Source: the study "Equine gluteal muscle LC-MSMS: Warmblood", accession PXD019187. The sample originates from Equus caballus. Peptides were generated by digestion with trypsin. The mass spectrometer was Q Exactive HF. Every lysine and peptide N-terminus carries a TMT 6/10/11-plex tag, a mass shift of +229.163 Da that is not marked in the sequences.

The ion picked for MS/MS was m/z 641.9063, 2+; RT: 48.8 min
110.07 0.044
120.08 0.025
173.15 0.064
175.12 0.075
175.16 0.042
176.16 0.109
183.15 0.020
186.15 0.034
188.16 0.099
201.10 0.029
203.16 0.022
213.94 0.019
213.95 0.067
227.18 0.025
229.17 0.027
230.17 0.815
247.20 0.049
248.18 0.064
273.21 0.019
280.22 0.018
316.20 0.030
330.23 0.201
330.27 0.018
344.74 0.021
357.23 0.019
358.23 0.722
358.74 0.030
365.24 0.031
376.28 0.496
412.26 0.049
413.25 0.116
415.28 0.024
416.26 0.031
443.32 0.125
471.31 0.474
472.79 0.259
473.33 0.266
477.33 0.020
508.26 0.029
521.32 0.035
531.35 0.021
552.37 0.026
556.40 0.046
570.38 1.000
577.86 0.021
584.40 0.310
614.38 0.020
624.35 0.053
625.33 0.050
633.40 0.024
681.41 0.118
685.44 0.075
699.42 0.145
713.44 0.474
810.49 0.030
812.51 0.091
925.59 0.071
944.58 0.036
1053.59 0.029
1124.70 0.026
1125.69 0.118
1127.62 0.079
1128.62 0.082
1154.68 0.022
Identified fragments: int II at 227.18; cleaved tag at 230.17; a1+ at 330.23; b1+ at 358.23; y1+ at 376.28; a2+ at 443.32; b2+ at 471.31; y2+ at 473.33; y3-H2O+ at 552.37; a3+ at 556.40; y3+ at 570.38; b3+ at 584.40; prec-NH3++ at 633.40; y4-H2O+ at 681.41; a4+ at 685.44; y4+ at 699.42; b4+ at 713.44; b5+ at 810.49; y5+ at 812.51; y6+ at 925.59
Suggested sequence: QIIEPPK
How sure: 99%
Modified residues: only the fixed ones
Chemical formula: C54[13C]8H105N11[15N]2O15
Calculated mass: 1281.8062 Da
Precursor mass error: -6.4 ppm
Intensity explained: 73%
Bonds covered: 6 of 6
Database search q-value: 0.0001
Protein match: Myosin-binding protein C, slow-type (MYBPC1, A0A3Q2L3W6)
Organism: Equus caballus
Stretches of unproven order: none